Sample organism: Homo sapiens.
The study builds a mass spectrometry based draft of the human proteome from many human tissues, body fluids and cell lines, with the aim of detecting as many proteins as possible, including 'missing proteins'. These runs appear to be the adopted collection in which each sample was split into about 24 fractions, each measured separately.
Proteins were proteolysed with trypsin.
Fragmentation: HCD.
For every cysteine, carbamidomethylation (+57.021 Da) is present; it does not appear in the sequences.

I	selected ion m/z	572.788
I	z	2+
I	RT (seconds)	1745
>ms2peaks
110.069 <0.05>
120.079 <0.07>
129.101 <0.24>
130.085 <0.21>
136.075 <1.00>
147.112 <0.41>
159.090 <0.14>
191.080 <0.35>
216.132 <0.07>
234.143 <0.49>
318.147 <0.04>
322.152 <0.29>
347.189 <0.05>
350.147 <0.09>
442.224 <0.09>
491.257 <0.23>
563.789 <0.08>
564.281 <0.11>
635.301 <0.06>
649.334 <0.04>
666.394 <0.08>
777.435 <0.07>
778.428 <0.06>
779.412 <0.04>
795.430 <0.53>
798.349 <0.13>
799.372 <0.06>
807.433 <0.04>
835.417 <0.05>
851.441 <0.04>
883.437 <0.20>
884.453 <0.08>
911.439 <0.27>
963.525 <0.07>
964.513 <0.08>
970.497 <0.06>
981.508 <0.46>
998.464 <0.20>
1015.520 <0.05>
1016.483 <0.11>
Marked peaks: y1 = 147.112, y2 = 234.143, y5 = 666.394, y6 = 795.430, y7 = 981.508, y7 2+ = 491.257, b2 = 350.147, b4 2+ = 318.147, b5 = 798.349, b6 = 911.439, b7 = 998.464, y1-H2O = 129.101, y1-NH3 = 130.085, y2-H2O = 216.132, a2 = 322.152, a6 = 883.437, precursor-H2O 2+ = 563.789, immonium Y = 136.075, immonium W = 159.090
Candidate: YWERYLSK
Posterior probability: 99%
Calculated mass: 1143.5713 Da | Matched intensity: 76% | From protein: Ubiquitin-like domain-containing CTD phosphatase 1 (UBLCP1, Q8WVY7) | Location: 307-314 | Protein's organism: Homo sapiens | Observed mass: 1143.561 Da | Order taken from the database: none